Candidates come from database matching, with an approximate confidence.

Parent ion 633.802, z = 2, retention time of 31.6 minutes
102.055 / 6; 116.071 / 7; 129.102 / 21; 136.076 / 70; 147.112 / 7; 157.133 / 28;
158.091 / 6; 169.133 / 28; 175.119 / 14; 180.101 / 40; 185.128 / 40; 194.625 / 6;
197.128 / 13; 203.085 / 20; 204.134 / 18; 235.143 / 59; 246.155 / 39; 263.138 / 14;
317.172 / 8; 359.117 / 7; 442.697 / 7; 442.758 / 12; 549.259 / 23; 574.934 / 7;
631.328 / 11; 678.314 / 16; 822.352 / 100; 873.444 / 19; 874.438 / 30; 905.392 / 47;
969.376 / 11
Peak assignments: y1 +R = 175.119, y2 +A = 246.155, y5 +SES = 549.259, y6 +E = 678.314, y8 +GS = 822.352, y9 +M(ox) = 969.376, b2 +LA = 185.128, y1-NH3 = 158.091, y9-CH4SO = 905.392, a2 = 157.133, E immonium = 102.055
ID: LALM(ox)GSESESAR
Estimated confidence: near certain
PTMs: oxidation on M4; Formula: C50H87N15O21S; Share of listed intensity explained: 45%; Bond coverage: 7 of 11

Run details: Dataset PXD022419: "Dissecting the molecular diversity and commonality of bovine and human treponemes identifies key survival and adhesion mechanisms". The sample: material: cell pellet. The enzyme used for digestion was trypsin. These spectra were measured on Q Exactive.